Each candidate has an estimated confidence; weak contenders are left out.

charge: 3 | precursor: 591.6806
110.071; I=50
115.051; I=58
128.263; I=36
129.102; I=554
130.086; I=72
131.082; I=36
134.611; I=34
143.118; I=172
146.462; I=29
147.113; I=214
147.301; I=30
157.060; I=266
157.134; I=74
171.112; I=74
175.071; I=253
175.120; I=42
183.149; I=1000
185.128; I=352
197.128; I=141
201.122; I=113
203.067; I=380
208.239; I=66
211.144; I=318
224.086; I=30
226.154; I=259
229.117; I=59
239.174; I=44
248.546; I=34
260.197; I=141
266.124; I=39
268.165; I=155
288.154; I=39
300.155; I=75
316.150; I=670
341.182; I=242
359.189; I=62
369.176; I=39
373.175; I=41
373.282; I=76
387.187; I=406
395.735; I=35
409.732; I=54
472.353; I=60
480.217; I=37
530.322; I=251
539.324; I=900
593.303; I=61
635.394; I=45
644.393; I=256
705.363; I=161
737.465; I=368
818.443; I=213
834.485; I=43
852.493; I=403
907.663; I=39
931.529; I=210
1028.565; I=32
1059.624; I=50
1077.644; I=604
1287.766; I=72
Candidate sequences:
- SDIAVPIPKDHQVLIK, probability 0.99
Chemical formula: C81H137N21O23 | Precursor error: +0.2 ppm | Share of listed intensity explained: 86% | Species: Homo sapiens | Measured neutral mass: 1772.020 Da
Peak assignments: imm. H (110.071) | y1-H2O (129.102) | y1-NH3 (130.086) | int AV-CO (143.118) | y1 (147.113) | int IA-CO (157.134) | int AV (171.112) | a2 (175.071) | int PI-CO (183.149) | int IA (185.128) | int VP (197.128) | int DI-CO (201.122) | b2 (203.067) | int PI (211.144) | int PK (226.154) | int DI (229.117) | y2 (260.197) | int HQ (266.124) | int AVP (268.165) | a3 (288.154) | int DIA (300.155) | b3 (316.150) | int PKD (341.182) | b4-H2O (369.176) | y3 (373.282) | b4 (387.187) | y4 (472.353) | int DHQV (480.217) | y9-H2O^2+ (530.322) | y9^2+ (539.324) | y11-H2O^2+ (635.394) | y11^2+ (644.393) | int PKDHQV (705.363) | y6 (737.465) | y7-H2O (834.485) | y7 (852.493) | y9-H2O (1059.624) | y9 (1077.644) | y11 (1287.766)

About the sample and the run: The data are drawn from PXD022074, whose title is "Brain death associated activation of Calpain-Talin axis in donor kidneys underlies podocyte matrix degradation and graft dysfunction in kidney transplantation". In terms of species, the sample is from Homo sapiens. Sample details: run type: fraction series; material: kidney cortex biopsy, pooled; fraction: gel slice 16. The digest was prepared with trypsin. Mass spectrometer: Q Exactive HF.